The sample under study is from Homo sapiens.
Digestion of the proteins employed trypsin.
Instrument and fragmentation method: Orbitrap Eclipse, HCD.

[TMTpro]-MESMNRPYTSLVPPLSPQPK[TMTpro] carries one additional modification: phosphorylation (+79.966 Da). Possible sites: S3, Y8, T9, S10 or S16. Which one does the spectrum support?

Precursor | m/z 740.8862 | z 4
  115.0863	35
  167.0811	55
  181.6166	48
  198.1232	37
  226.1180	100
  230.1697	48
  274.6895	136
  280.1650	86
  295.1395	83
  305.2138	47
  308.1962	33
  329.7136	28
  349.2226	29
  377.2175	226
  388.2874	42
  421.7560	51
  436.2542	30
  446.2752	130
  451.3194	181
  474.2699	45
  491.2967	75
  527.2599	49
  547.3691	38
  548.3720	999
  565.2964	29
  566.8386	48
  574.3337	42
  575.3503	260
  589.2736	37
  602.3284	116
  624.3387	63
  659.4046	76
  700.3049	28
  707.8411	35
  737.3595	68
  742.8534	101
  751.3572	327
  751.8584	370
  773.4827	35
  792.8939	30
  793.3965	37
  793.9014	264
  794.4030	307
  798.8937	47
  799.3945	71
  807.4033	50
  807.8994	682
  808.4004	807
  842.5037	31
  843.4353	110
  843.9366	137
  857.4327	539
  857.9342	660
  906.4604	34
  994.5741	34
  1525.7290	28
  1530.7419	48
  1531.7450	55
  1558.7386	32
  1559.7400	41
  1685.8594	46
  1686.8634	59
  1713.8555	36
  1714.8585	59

The residue carrying it is S16: [TMTpro]-MESMNRPYTSLVPPLS[Phospho]PQPK[TMTpro]. When tested against b10++ at 751.3572, b11++ at 807.8994 and b12++ at 857.4327, the placement at S16 holds and the placement at S10 does not. S16 fits b10++ at 751.3572, b11++ at 807.8994 and b12++ at 857.4327; the alternative, T9, fails to. Placement on S16 fits b10++ at 751.3572, b11++ at 807.8994 and b12++ at 857.4327; placement on Y8 does not.

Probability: 99%
Interpreted peaks:
548.3720 y2
808.4004 b11++ isotope
807.8994 b11++
857.9342 b12++ isotope
857.4327 b12++
751.8584 b10++ isotope
751.3572 b10++
575.3503 y8-H3PO4++
451.3194 y1
274.6895 y2++
226.1180 int(PQ)
659.4046 y3-NH3
799.3945 b11-H2O++ isotope
624.3387 y8++
1686.8634 a12 isotope
1714.8585 b12 isotope
421.7560 y5-H3PO4++
527.2599 b6++
798.8937 b11-H2O++
305.2138 tag ion
1685.8594 a12
198.1232 int(PQ-CO)
1713.8555 b12
707.8411 b9++
773.4827 y4
308.1962 int(PPL)
842.5037 y5-H3PO4
436.2542 b1
565.2964 b2
700.3049 int(PPLS[Phospho]PQ)